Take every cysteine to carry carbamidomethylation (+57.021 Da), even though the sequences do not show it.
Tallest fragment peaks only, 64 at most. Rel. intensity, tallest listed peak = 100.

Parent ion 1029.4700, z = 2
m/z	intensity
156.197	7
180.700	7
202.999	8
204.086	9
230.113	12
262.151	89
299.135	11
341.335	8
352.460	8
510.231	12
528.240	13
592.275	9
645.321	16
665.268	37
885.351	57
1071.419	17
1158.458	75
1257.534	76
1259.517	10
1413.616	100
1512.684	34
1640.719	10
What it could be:
#1 AGTSTQVGVVSWGYGCADSR | 99%
Chemical formula: C86H132N26O31S
Matched intensity: 87%
Cleavages seen: 10 of 19
From protein: Peptidase S1 domain-containing protein (TRIADDRAFT_63128, B3S5K1)
Protein positions: 225-244
Observed mass: 2056.925 Da
Residues the ladder does not order: A1-T3, S4-T5, G8-V9, G13-Y14, G15-D18, S19-R20
What each peak is: b3 230.113 | y2 262.151 | b4-H2O 299.135 | b6-H2O 528.240 | b7 645.321 | y6 665.268 | y8 885.351 | y9 1071.419 | y10 1158.458 | y11 1257.534 | y13 1413.616 | y14 1512.684 | y15 1640.719

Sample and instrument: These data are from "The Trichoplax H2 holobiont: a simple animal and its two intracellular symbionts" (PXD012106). Species sampled: Trichoplax sp. H2. Experimental condition: material: whole animals. Proteolysis: trypsin. Fragment spectra were generated by HCD and measured on Q Exactive.